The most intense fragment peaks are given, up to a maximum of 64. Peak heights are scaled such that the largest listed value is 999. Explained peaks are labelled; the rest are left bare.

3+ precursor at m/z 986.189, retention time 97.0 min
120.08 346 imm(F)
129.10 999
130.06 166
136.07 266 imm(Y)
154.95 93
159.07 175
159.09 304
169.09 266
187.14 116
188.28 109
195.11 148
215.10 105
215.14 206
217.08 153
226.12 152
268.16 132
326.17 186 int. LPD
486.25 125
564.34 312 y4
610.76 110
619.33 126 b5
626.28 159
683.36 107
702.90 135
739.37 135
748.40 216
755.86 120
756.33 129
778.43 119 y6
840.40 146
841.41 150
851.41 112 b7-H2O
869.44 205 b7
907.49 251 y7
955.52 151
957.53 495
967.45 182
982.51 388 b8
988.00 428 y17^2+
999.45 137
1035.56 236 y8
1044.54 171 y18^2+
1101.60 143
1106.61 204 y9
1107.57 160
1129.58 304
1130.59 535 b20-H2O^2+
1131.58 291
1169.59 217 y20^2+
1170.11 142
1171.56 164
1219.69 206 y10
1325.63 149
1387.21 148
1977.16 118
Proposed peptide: KFETLSYLPDLSDVELAKEVDYLLR
ID confidence: high
Runners-up: none
Modifications: none | Calculated mass: 2955.5481 Da | Share of listed intensity explained: 37% | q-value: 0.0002 | Neutral mass: 2955.545 Da | Order not fixed by the main ion series: K1-L5, S6-Y7, P9-E15, V20-D21, Y22-R25

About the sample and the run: Origin (species): Arabidopsis thaliana. Enzyme used for proteolysis: trypsin. Acquired on Orbitrap Exploris 480 with HCD.